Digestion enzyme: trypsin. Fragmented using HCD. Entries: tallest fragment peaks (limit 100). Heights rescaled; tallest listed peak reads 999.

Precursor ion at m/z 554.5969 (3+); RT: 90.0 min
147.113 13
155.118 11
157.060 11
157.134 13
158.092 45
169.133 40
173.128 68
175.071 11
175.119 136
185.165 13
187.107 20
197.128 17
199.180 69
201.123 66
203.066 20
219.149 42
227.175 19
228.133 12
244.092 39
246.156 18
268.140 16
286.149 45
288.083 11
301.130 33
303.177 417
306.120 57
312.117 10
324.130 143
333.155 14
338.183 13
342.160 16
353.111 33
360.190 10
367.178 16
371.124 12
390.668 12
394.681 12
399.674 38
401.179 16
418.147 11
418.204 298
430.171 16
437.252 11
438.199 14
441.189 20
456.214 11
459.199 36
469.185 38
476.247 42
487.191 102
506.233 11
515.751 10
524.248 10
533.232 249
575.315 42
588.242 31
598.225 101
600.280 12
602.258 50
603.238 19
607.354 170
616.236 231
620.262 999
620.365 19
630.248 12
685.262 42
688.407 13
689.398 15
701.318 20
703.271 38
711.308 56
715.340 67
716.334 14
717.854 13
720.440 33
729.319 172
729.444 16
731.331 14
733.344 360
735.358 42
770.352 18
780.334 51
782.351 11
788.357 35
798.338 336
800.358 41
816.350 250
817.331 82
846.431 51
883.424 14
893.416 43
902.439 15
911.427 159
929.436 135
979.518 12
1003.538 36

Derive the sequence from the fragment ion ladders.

The precursor ion (m/z 554.5969, charge 3+) has a neutral mass of 1660.769 Da.

y series, C-terminal residue first, counted from water plus a proton (19.018):
y1 175.119: +156.101 = R
y2 246.156: +71.037 = A
y3 303.177: +57.021 = G
y4 418.204: +115.027 = D
y5 533.232: +115.028 = D
y6 620.262: +87.030 = S
y7 733.344: +113.082 = L/I
y8 846.431: +113.087 = L/I
Final y -> MH+: 815.35 = an unassigned stretch

b ladder as read from the N-terminus, with a proton (1.007) as the base:
b? 324.130: +323.123 = a gap consistent with H + W
b? 487.191: +163.061 = Y
b? 616.236: +129.045 = E
b? 729.319: +113.083 = L/I
b? 816.350: +87.031 = S
b? 929.436: +113.086 = L/I

From these steps alone: [323.123]YELSLLSDDGAR. Each L may be isoleucine.

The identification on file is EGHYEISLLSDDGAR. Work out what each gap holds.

323.123 = EGH (calculated 323.123)
Whole peptide: calculated 1660.769 Da, measured 1660.769.

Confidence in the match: 99%
Peak assignments:
y1-NH3 158.092
internal-IS-CO 173.128
internal-SD-CO 175.071
y1 175.119
internal-LL-CO 199.180
internal-IS 201.123
internal-SD 203.066
internal-LL 227.175
internal-DGA 244.092
y2 246.156
y3-NH3 286.149
internal-DDG 288.083
internal-HY 301.130
y3 303.177
b3-H2O 306.120
b3 324.130
y7^2+ 367.178
b7-H2O^2+ 399.674
y4-NH3 401.179
y4 418.204
internal-HYE 430.171
b8-H2O^2+ 456.214
a4 459.199
b4-H2O 469.185
b4 487.191
y5 533.232
a5 588.242
b5-H2O 598.225
y6-H2O 602.258
y6-NH3 603.238
b5 616.236
y6 620.262
b6-H2O 711.308
y7-H2O 715.340
b6 729.319
y7 733.344
a7 788.357
b7-H2O 798.338
b7 816.350
y8 846.431
b8-H2O 911.427
b8 929.436